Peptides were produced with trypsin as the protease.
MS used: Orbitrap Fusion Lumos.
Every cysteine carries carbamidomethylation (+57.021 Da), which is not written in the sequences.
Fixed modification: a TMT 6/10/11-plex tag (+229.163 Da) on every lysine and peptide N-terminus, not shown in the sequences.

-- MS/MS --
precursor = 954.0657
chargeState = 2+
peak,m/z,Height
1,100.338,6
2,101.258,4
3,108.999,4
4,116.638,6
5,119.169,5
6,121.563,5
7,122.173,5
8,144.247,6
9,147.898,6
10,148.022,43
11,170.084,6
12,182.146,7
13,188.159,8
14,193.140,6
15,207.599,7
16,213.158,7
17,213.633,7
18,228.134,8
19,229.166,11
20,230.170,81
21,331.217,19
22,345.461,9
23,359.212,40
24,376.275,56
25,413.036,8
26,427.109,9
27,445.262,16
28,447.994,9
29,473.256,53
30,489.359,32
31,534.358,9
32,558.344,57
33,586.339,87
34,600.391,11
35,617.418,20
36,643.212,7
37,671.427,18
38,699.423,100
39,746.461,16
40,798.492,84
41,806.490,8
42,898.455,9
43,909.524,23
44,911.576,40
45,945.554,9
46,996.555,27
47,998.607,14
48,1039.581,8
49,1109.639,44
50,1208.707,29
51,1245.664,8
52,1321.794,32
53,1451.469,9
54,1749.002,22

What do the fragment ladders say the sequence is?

The precursor ion at m/z 954.0657 carries charge 2+, so its neutral mass is 1906.117 Da.

Reading the y ions from the C-terminus, with water plus a proton (19.018) as the start:
y1 376.275: +357.257 = K(+229.16)
y2 489.359: +113.084 = L/I
y3 617.418: +128.059 = Q
y4 746.461: +129.043 = E
y5 909.524: +163.063 = Y
y6 996.555: +87.031 = S
y7 1109.639: +113.084 = L/I
y8 1208.707: +99.068 = V
y9 1321.794: +113.087 = L/I
From: last y ion; to: whole peptide (MH+); difference: 585.33 = an open gap

b series | from N-terminus | start H+ (1.007):
b1 359.212: +358.205 = E with the terminal +229.16
b2 473.256: +114.044 = N
b3 586.339: +113.083 = L/I
b4 699.423: +113.084 = L/I
b5 798.492: +99.069 = V
b6 911.576: +113.084 = L/I
b7 998.607: +87.031 = S

The matching sequence is ENILVLSYEQLK, which has a calculated mass of 1906.118 Da. The mass differences alone cannot distinguish L from I.

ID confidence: secure, 99%
Matched peaks:
699.423 → b4
586.339 → b3
798.492 → b5
230.170 → intact tag
558.344 → a3
376.275 → y1
473.256 → b2
1109.639 → y7
359.212 → b1
911.576 → b6
489.359 → y2
1321.794 → y9
1208.707 → y8
996.555 → y6
909.524 → y5
617.418 → y3
331.217 → a1
671.427 → a4
445.262 → a2
746.461 → y4
998.607 → b7
600.391 → y3-NH3
945.554 → precursor-NH3++
228.134 → int. NI
213.158 → int. LV